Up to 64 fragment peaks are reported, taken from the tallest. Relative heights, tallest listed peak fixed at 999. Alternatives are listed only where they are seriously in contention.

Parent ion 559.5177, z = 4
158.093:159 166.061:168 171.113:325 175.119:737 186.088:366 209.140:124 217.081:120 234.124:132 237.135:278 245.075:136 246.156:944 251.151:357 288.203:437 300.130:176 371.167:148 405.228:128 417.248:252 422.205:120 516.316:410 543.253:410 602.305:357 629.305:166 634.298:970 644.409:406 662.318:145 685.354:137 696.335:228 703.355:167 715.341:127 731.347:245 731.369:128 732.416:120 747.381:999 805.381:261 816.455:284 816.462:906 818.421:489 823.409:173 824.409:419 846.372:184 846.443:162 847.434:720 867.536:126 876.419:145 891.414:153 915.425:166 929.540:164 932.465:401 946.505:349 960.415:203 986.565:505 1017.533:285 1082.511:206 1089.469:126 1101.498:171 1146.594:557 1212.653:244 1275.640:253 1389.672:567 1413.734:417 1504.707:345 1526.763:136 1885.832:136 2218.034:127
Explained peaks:
ion	m/z
y1	175.119
y2	288.203
y3	417.248
y4	516.316
y5	644.409
y7	816.455
y8	929.540
y9	986.565
y10	1146.594
y11	1275.640
y12	1389.672
y13	1504.707
y16	1885.832
b2	251.151
b5	602.305
b6	731.347
b7	846.372
b8	960.415
b9	1089.469
y1-NH3	158.093
a6	703.355
Ranking:
1. LHVHDEN[Deamidated]NEC[Carbamidomethyl]GIGDKVEIR - very likely
2. LHVHDENN[Deamidated]EC[Carbamidomethyl]GIGDKVEIR - long shot
These differ only in where the modification sits.
Modifications: deamidation on N7 and carbamidomethylation on C10
Formula: C92H147N29O34S
Theoretical neutral mass: 2234.0386 Da
Mass error: +1.4 ppm
Share of listed intensity explained: 35%
Source protein: Small ribosomal subunit protein uS17 (rpsQ, A0A0A6G074)
Residues: 44-62
Measured neutral mass: 2234.042 Da

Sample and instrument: The sample was obtained from Enterobacter cloacae. Sample conditions: strain: ATCC 23355; material: cell lysate; extract: streptavidin enrichment of click-labelled proteins. Protease used: trypsin. Spectra from Q Exactive Plus. Charge deconvolution was applied to those fragments whose charge was readable.